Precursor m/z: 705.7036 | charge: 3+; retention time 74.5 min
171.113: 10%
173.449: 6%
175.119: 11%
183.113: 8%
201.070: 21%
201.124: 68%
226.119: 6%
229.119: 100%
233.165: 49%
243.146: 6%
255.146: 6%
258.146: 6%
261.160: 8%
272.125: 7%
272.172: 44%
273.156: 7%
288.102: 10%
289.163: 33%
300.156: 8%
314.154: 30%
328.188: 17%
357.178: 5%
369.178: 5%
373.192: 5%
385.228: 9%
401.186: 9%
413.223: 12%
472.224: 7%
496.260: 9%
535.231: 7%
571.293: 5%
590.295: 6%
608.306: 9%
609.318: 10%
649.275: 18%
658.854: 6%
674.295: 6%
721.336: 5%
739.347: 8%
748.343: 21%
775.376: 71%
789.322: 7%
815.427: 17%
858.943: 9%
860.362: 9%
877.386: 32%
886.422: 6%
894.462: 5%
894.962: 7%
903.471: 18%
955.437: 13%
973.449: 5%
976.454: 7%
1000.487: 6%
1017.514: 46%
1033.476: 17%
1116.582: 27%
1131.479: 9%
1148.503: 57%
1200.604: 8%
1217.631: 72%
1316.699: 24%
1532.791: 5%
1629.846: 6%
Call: VEVASPCLVTVNKPNYEPR, probability 0.70 or VEVASPCIVTVNKPNYEPR, probability 0.25
Mass alone cannot separate the I and L versions.
Measured neutral mass: 2114.089 Da
Ions assigned, taking the likeliest candidate:
* 171.113 = internal VA
* 175.119 = y1
* 201.070 = internal PC
* 201.124 = a2
* 229.119 = b2
* 243.146 = internal NK
* 255.146 = y2-NH3
* 258.146 = internal VAS
* 272.172 = y2
* 288.102 = internal SPC
* 300.156 = internal EVA
* 314.154 = internal PCL
* 328.188 = b3
* 401.186 = internal SPCL
* 413.223 = internal PCLV
* 609.318 = y10++
* 658.854 = y11++
* 775.376 = y6
* 815.427 = y14++
* 858.943 = y15++
* 894.462 = y16++
* 894.962 = y16++ iso1
* 903.471 = y7
* 1000.487 = y8-NH3
* 1017.514 = y8
* 1116.582 = y9
* 1200.604 = y10-NH3
* 1217.631 = y10
* 1316.699 = y11
* 1532.791 = y13
* 1629.846 = y14

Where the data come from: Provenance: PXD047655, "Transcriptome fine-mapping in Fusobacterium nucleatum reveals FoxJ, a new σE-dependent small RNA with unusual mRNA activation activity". The specimen is from Fusobacterium nucleatum subsp. nucleatum ATCC 23726. The sample: strain: ATCC 23726; material: cells; genome: NZ_CP028109.1. The protease here was trypsin. Setup: Orbitrap Fusion, HCD.